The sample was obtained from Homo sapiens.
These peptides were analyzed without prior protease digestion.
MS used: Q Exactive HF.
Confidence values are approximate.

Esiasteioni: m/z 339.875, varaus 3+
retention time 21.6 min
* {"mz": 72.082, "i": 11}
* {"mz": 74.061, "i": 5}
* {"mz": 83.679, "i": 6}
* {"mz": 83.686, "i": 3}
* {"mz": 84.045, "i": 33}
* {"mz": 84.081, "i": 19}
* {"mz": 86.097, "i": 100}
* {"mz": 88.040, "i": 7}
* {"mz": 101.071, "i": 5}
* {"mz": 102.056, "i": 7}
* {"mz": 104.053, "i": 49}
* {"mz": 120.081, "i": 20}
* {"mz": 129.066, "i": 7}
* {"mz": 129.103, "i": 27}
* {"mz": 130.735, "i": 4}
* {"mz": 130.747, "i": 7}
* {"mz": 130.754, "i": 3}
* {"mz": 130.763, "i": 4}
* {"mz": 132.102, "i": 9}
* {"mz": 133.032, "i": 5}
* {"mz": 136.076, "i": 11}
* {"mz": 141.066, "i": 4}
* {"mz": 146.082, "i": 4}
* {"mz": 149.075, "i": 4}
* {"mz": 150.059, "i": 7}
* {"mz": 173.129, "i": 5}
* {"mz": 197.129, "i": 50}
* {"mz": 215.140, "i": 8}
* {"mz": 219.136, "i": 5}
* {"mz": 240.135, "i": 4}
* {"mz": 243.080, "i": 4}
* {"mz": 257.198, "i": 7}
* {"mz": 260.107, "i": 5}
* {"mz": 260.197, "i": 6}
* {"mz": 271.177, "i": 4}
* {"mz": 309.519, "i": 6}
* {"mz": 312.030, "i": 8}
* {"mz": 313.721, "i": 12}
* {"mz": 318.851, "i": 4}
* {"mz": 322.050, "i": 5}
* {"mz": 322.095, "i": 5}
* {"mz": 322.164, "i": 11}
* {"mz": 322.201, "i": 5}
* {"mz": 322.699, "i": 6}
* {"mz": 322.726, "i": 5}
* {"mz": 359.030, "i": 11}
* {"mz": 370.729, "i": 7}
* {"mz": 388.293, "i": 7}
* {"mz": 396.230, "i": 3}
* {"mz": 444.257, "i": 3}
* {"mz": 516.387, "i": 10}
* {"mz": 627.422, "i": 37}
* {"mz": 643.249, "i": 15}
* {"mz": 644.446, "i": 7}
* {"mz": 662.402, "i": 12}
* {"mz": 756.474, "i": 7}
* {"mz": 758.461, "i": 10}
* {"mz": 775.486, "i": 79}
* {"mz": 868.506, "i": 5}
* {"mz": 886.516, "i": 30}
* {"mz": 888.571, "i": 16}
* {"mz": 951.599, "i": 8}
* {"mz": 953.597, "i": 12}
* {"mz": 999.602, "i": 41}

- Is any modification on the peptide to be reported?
  None to report.

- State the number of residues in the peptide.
  The peptide is 8 residues long.

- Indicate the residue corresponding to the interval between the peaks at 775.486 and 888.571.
  The spacing of 113.085 matches leucine or isoleucine (L/I), whose residue mass is 113.084.

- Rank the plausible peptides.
  ELMQKKKL, 99%

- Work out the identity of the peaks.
  84.045 (immonium E-H2O); 84.081 (immonium K-NH3); 86.097 (immonium L/I); 101.071 (immonium Q); 102.056 (a1); 104.053 (immonium M); 132.102 (y1); 215.140 (a2); 257.198 (internal-KK); 260.107 (internal-MQ); 260.197 (y2); 322.726 (y5^2); 388.293 (y3); 516.387 (y4); 627.422 (y5-NH3); 644.446 (y5); 758.461 (y6-NH3); 775.486 (y6); 868.506 (b7-H2O); 886.516 (b7); 888.571 (y7)